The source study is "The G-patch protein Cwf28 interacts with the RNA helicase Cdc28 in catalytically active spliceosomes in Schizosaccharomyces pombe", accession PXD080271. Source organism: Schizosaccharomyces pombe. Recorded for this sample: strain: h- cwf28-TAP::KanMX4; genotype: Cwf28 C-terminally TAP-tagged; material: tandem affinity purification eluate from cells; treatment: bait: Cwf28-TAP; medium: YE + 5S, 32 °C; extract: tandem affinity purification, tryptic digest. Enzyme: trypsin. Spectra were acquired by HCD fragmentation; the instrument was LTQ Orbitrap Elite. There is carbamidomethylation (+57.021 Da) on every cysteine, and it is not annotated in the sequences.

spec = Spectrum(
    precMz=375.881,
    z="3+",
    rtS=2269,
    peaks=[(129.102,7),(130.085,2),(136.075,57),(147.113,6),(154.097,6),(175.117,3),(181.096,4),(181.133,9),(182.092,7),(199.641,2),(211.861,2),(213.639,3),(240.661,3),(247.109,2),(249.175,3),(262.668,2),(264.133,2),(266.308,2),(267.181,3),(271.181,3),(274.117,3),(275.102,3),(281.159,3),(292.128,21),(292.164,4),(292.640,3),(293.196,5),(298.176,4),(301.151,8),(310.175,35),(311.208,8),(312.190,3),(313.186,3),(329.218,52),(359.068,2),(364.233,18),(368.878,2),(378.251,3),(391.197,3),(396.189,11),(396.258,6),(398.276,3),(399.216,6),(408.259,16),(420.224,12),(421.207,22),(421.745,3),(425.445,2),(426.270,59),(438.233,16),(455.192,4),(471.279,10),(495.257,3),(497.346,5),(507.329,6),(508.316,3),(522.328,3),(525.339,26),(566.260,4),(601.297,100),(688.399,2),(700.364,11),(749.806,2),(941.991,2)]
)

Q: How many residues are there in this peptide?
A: The peptide has 9 residues.

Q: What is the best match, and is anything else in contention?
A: KSLPVYQYK
Confidence: almost certain

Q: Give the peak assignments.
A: 601.30 (y4), 426.27 (b4), 136.08 (Y immonium), 329.22 (b3), 310.18 (y2), 525.34 (b5), 421.21 (y3-17), 292.13 (int(YQ)), 438.23 (y3), 408.26 (b4-18), 420.22 (y3-18), 700.36 (y5), 311.21 (b3-18), 301.15 (y4(2+)), 129.10 (y1-18), 507.33 (b5-18), 147.11 (y1), 399.22 (y6(2+)), 497.35 (a5), 298.18 (int(SLP)), 292.16 (y2-18), 455.19 (int(YQY)), 213.64 (b4(2+)), 292.64 (y4-17(2+)), 398.28 (a4), 391.20 (int(VYQ)), 312.19 (b3-17), 508.32 (b5-17), 130.09 (y1-17), 264.13 (int(YQ-28)), 688.40 (b6)

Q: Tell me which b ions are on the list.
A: b3, b4, b5 and b6.